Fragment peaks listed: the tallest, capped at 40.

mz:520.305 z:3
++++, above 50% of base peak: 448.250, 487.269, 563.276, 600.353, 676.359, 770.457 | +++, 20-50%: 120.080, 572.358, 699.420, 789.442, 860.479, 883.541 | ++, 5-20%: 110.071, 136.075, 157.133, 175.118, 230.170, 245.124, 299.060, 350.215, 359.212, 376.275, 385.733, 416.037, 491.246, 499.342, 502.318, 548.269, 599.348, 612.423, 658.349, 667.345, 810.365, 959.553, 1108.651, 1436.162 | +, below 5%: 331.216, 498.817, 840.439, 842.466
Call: [TMT6plex]-EQIVALLDSVSR (confident)
Modifications: a TMT 6/10/11-plex tag on the N-terminus
Theoretical neutral mass: 1557.8929 Da
Cleavages seen: 9 of 11
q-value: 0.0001
From protein: Caspase-3 (CASP3, Q8MJU1)
Protein positions: 94-105
Species: Felis catus
Neutral mass: 1557.893 Da
Ions assigned:
m/z 175.118: y1
m/z 230.170: intact tag
m/z 245.124: y2-17
m/z 331.216: a1
m/z 359.212: b1
m/z 448.250: y4
m/z 487.269: b2
m/z 563.276: y5
m/z 572.358: a3
m/z 600.353: b3
m/z 658.349: y6-18
m/z 676.359: y6
m/z 699.420: b4
m/z 770.457: b5
m/z 789.442: y7
m/z 842.466: y8-18
m/z 860.479: y8
m/z 883.541: b6
m/z 959.553: y9

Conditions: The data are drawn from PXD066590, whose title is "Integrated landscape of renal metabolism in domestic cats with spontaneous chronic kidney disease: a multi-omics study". Biological source: Felis catus. Conditions of this sample: material: kidney medulla. Enzymatic digestion was performed using trypsin. Note that the instrument was Orbitrap Fusion Lumos.